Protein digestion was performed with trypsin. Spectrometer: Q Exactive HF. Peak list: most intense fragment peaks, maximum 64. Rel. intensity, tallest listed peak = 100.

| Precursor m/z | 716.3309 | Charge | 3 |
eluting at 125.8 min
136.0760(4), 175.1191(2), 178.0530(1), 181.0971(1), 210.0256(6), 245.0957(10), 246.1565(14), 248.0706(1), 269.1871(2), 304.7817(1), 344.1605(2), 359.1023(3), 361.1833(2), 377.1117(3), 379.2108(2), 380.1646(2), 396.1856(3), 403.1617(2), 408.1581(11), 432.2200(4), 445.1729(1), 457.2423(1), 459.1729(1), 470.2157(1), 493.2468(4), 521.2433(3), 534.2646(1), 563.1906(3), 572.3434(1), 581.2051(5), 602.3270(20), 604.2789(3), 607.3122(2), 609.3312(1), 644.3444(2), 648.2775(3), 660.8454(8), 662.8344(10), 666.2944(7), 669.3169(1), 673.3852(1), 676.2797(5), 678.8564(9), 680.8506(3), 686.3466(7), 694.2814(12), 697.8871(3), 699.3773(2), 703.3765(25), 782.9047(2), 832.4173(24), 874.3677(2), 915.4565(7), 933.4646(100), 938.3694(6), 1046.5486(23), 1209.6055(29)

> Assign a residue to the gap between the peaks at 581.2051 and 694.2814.
The residue mass of leucine or isoleucine (L/I) is 113.0841, which matches the gap of 113.0763.

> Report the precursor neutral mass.
The expression (m/z − 1.00728) × 3 evaluates to 2145.971 Da.

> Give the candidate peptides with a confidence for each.
1. C(+57.02)SEFGIPM(+15.99)YITETGIADAR	almost certain

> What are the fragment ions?
y(9) 933.4646 | y(11) 1209.6055 | y(7) 703.3765 | y(8) 832.4173 | y(10) 1046.5486 | y(6) 602.3270 | y(2) 246.1565 | b(6) 694.2814 | int PM(+15.99)Y 408.1581 | int PM(+15.99) 245.0957 | a(6) 666.2944 | y(9)-H2O 915.4565 | y(7)-NH3 686.3466 | b(8) 938.3694 | b(6)-H2O 676.2797 | b(5) 581.2051 | Imm-Y 136.0760 | y(4) 432.2200 | int IPM(+15.99)Y 521.2433 | b(3)-H2O 359.1023 | b(3) 377.1117 | b(5)-H2O 563.1906 | y(1) 175.1191 | y(3)-NH3 344.1605 | y(3) 361.1833 | b(2) 248.0706 | y(3)++ 181.0971

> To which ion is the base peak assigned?
m/z: 933.4646 | Ion: y(9) | Description: the last 9 residues (TETGIADAR), charge 1+

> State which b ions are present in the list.
b2, b3, b5, b6 and b8.